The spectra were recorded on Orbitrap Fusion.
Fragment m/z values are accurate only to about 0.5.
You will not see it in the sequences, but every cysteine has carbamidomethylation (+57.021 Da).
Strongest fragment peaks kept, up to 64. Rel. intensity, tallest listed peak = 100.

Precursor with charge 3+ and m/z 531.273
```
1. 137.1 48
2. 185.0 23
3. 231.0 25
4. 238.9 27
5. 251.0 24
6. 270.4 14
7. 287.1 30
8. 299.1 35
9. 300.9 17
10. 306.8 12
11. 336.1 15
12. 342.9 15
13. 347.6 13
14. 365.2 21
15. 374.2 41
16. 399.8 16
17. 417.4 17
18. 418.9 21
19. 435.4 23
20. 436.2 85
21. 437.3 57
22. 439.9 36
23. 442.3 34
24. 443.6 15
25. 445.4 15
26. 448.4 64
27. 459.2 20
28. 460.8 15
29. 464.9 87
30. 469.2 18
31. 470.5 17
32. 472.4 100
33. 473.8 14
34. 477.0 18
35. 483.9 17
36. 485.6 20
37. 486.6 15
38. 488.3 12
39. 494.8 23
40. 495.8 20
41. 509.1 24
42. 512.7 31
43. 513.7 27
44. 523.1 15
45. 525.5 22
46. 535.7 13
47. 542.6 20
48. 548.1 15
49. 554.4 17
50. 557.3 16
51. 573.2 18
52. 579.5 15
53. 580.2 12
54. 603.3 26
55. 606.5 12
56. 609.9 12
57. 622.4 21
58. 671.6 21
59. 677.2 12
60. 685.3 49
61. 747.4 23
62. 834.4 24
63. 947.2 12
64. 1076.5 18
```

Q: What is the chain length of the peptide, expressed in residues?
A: The peptide has 13 residues.

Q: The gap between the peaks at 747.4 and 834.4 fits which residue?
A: The distance between the peaks is 87.0, which fits the residue mass of serine (S), 87.0.

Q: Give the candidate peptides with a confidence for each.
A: K(+8)LHEELSSSHHNR(+10)
Certainty: confident

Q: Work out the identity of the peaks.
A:
185.0  y1
299.1  y2
436.2  y3
573.2  y4
287.1  y4++
747.4  y6
374.2  y6++
834.4  y7
1076.5  y9
603.3  y10++
448.4  y11+++
488.3  a4
525.5  precursor-H2O+++

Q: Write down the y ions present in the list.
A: y1, y2, y3, y4, y6, y7, y9, y10 and y11.

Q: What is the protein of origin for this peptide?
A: Corepressor interacting with RBPJ 1 (CIR1, Q86X95), residues 317 to 329.